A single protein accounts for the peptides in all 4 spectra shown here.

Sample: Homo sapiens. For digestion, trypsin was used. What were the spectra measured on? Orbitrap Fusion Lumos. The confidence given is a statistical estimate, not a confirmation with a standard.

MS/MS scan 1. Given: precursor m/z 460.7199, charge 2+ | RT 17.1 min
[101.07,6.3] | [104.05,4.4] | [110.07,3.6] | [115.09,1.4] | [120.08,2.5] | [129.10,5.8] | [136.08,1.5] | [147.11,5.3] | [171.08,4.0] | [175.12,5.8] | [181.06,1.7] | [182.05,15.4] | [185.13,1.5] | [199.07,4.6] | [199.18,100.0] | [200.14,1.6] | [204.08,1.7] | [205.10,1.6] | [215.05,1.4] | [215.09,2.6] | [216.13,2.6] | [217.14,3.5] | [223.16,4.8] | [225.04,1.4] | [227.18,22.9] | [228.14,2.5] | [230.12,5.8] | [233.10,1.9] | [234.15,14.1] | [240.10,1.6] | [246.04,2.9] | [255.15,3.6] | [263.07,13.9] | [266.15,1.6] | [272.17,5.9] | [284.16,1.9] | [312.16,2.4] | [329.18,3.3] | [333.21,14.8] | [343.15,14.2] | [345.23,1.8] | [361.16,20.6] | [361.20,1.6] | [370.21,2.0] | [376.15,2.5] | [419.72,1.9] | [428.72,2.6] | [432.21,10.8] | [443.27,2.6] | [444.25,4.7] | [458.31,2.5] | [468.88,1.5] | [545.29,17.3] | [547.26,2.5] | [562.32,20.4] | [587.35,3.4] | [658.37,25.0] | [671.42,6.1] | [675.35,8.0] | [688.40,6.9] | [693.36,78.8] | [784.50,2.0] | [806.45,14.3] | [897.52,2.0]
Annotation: 175.12 -> y1, 272.17 -> y2, 432.21 -> y3, 545.29 -> y4, 658.37 -> y5, 263.07 -> b2, 376.15 -> b3, 255.15 -> y2-NH3, 199.07 -> b2-CH4SO, 312.16 -> b3-CH4SO, 428.72 -> p-CH4SO++, 104.05 -> imm(M)
Candidate sequences:
#1 DM[Oxidation]LLC[Carbamidomethyl]PR	confident
Further peaks fit a co-eluting peptide: AC[Carbamidomethyl]TELGIR (2+, m/z 460.24): 345.23 -> y3, 458.31 -> y4, 587.35 -> y5, 688.40 -> y6

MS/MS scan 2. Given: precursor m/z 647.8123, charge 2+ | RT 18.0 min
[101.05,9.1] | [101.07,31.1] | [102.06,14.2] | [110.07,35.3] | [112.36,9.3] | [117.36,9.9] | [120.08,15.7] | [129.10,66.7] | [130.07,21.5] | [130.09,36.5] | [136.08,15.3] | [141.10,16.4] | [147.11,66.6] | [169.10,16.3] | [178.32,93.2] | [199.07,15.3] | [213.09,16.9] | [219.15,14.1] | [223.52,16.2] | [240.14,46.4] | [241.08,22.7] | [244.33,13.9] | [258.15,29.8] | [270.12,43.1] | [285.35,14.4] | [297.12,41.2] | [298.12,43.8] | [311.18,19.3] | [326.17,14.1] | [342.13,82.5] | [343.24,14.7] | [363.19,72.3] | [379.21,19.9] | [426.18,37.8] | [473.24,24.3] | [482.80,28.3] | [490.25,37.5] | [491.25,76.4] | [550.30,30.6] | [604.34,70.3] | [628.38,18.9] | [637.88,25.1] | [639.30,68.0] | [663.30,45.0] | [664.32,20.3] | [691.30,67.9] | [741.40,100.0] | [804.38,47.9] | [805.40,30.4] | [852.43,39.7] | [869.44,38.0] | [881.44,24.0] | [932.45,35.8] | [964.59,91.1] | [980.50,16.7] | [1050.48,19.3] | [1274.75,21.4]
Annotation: 147.11 -> y1, 363.19 -> y3, 491.25 -> y4, 604.34 -> y5, 741.40 -> y6, 869.44 -> y7, 298.12 -> b2, 426.18 -> b3, 691.30 -> b5, 804.38 -> b6, 932.45 -> b7, 129.10 -> y1-H2O, 130.09 -> y1-NH3, 258.15 -> y2-H2O, 473.24 -> y4-H2O, 852.43 -> y7-NH3, 490.25 -> y8-H2O++, 270.12 -> a2, 663.30 -> a5, 639.30 -> p-NH3++, 379.21 -> internal-QHI, 101.07 -> imm(Q), 102.06 -> imm(E), 110.07 -> imm(H)
Candidate sequences:
#1 [Gln->pyro-Glu]-QWQQHIQSEK	confident

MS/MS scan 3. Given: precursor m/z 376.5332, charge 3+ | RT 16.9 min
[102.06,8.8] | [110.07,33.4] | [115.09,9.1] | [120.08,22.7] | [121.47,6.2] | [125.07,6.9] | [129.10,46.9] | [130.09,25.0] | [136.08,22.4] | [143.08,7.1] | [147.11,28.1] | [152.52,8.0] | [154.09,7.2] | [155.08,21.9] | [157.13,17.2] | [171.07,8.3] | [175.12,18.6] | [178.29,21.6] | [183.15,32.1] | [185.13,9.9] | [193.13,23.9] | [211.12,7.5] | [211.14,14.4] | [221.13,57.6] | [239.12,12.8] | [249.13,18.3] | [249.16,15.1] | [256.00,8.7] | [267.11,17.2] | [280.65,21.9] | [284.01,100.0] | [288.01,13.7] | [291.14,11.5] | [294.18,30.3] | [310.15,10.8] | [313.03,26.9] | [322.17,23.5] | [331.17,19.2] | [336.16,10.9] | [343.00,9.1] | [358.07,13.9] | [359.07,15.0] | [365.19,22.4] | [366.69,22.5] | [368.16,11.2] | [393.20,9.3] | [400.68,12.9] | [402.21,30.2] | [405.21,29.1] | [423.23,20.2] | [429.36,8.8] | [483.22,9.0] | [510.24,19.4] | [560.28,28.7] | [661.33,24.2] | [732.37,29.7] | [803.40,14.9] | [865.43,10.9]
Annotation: 147.11 -> y1, 294.18 -> y2, 423.23 -> y3, 560.28 -> y4, 280.65 -> y4++, 661.33 -> y5, 331.17 -> y5++, 732.37 -> y6, 366.69 -> y6++, 803.40 -> y7, 402.21 -> y7++, 129.10 -> y1-H2O, 130.09 -> y1-NH3, 405.21 -> y3-H2O, 322.17 -> y5-H2O++, 393.20 -> y7-H2O++, 310.15 -> internal-ATH, 102.06 -> imm(E), 110.07 -> imm(H), 120.08 -> imm(F)
Candidate sequences:
#1 NPLAATHEFK	confident

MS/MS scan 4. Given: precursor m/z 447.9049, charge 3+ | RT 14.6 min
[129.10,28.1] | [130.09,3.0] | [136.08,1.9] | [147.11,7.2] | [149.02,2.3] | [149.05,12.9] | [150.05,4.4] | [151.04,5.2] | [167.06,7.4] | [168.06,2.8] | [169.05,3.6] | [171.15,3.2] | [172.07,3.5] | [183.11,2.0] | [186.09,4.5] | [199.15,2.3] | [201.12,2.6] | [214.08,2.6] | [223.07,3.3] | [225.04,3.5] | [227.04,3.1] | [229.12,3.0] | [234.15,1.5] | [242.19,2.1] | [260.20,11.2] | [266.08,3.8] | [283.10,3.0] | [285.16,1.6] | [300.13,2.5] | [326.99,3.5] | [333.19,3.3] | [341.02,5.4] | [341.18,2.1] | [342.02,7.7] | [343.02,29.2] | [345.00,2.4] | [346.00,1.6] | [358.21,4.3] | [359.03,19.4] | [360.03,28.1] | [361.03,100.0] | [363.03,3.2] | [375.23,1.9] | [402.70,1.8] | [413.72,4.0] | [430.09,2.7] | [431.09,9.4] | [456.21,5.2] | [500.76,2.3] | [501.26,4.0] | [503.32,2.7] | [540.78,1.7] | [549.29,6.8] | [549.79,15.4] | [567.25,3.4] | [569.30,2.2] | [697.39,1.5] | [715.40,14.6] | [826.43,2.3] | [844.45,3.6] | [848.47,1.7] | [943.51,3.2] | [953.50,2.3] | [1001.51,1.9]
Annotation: 147.11 -> y1, 260.20 -> y2, 375.23 -> y3, 503.32 -> y4, 715.40 -> y6, 358.21 -> y6++, 844.45 -> y7, 943.51 -> y8, 172.07 -> b2, 300.13 -> b3, 129.10 -> y1-H2O, 130.09 -> y1-NH3, 242.19 -> y2-H2O, 697.39 -> y6-H2O, 826.43 -> y7-H2O, 413.72 -> y7-H2O++, 283.10 -> b3-NH3
Candidate sequences:
#1 NGQVVEPDKDLK	confident

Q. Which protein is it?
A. Zinc finger CCCH domain-containing protein 7B (ZC3H7B, Q9UGR2).

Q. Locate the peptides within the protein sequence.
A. NPLAATHEFK (413-422), NGQVVEPDKDLK (703-714), QWQQHIQSEK (856-865), DMLLCPR (936-942).

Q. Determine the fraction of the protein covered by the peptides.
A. They account for 39 of the protein's 977 residues (4%).